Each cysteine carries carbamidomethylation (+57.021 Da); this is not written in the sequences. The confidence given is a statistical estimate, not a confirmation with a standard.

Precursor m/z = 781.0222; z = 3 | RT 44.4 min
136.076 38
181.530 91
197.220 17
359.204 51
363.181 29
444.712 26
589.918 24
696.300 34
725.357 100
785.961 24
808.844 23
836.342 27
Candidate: GGSGEYERPPPYYYPGPDPSR, possible, 60%; alternatively something unlisted, possible, 40%
Peak annotations: 725.357 y7+ | 359.204 y3+ | 136.076 imm(Y) | 363.181 y7++ | 836.342 b8+ | 444.712 y8++ | 808.844 b14++

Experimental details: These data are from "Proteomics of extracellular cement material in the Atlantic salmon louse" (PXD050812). Taxon: Lepeophtheirus salmonis. Experimental condition: material: cement (egg string material); time: adult female; extract: SDS-PAGE gel band at 100 kDa. Digestion of the proteins employed trypsin. Recorded with HCD fragmentation (instrument: Orbitrap Eclipse).